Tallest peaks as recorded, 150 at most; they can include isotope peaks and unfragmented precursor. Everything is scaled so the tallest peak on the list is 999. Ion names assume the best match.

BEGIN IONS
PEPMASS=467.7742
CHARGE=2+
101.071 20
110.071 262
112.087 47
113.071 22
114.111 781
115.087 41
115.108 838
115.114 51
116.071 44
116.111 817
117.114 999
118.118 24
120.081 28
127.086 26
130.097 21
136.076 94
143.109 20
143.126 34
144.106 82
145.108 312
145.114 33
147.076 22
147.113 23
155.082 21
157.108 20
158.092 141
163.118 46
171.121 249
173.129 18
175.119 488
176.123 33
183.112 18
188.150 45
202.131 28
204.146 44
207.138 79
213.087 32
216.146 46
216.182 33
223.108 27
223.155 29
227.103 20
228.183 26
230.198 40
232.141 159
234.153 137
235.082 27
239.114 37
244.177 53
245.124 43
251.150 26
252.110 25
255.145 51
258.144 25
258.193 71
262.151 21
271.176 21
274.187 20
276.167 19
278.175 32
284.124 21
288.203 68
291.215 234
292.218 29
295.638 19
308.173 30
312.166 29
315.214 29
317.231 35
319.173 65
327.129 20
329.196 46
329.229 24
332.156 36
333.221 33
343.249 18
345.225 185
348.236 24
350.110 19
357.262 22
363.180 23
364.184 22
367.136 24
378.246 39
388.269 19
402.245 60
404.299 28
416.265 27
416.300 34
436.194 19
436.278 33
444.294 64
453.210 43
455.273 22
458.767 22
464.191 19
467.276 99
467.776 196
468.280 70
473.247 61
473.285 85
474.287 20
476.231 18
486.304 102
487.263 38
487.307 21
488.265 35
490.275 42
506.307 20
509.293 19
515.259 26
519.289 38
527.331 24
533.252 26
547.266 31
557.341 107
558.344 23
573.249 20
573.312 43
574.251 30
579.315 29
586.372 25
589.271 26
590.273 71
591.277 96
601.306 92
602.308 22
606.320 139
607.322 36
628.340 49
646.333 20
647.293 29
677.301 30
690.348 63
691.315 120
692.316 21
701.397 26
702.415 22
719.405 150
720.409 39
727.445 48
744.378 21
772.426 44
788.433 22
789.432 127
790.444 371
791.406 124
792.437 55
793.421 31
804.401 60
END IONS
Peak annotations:
  175.119 y1
  262.151 y2
  519.289 y5
  606.320 y6
  719.405 y7
  216.146 b1
  329.229 b2
  416.265 b3
  473.285 b4
  586.372 b5
  157.108 y1-18
  158.092 y1-17
  245.124 y2-17
  332.156 y3-17
  701.397 y7-18
  455.273 b4-18
  188.150 a1
  388.269 a3
  458.767 precursor-18^2
  467.776 precursor^2
  112.087 immonium R-17
  145.108 tag ion
  114.111 tag reporter
  115.108 tag reporter
  115.114 tag reporter
  116.111 tag reporter
  117.114 tag reporter
  118.118 tag reporter 13C
  176.123 y1 13C
  468.280 precursor^2 13C
  474.287 b4 13C
  607.322 y6 13C
  720.409 y7 13C
Peptide candidates:
#1 [+144.1021]-ALSGLSSR: high
Modified residues: an iTRAQ 4-plex tag on the N-terminus | Explained intensity: 49% | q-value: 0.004 | Neutral mass: 933.534 Da

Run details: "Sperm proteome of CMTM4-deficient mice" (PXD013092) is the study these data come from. Source organism: Mus musculus. Sample conditions: material: sperm; itraq mix: Cmtm4 knockout and wild type. For digestion, trypsin was used. MS/MS acquired on Q Exactive.